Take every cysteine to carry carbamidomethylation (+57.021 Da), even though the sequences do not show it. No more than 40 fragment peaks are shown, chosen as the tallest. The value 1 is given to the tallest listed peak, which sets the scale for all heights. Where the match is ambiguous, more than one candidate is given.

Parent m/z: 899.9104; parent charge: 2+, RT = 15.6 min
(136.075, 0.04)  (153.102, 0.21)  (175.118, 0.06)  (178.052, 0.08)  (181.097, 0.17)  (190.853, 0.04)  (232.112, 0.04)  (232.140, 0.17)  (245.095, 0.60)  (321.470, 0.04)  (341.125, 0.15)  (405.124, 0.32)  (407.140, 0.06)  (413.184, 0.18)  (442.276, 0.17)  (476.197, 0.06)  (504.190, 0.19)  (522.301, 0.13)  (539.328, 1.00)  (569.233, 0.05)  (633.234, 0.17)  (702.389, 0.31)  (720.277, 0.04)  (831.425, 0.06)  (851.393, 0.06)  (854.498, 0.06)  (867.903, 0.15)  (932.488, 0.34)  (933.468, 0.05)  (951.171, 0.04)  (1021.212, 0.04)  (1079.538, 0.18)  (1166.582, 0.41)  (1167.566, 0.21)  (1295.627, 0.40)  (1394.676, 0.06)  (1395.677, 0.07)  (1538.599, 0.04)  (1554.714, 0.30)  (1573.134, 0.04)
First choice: PM(ox)CVESFTEYPPLGR 99%
Error: -0.2 ppm | Matched intensity: 84% | Cleavages seen: 13 of 14 | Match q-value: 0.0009 | Neutral mass: 1797.806 Da | Residues the ladder does not order: P12-L13
Peak assignments: 136.075: imm. Y; 175.118: y1; 181.097: b2-64; 232.140: y2; 245.095: b2; 341.125: b3-64; 405.124: b3; 407.140: internal M(ox)CV; 442.276: y4; 476.197: a4; 504.190: b4; 522.301: y5-17; 539.328: y5; 569.233: b5-64; 633.234: b5; 702.389: y6; 720.277: b6; 831.425: y7; 851.393: y14^2; 867.903: precursor-64^2; 932.488: y8; 1079.538: y9; 1166.582: y10; 1295.627: y11; 1394.676: y12; 1395.677: y12+i; 1554.714: y13

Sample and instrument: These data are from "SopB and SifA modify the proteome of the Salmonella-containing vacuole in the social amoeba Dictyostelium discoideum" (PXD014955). The study's record names Dictyostelium discoideum and Salmonella enterica subsp. enterica serovar Typhimurium str. 14028S. Sample conditions: fraction: gel slice 1. Proteins were cut into peptides with trypsin. For these measurements the instrument was Q Exactive and fragmentation was done by HCD.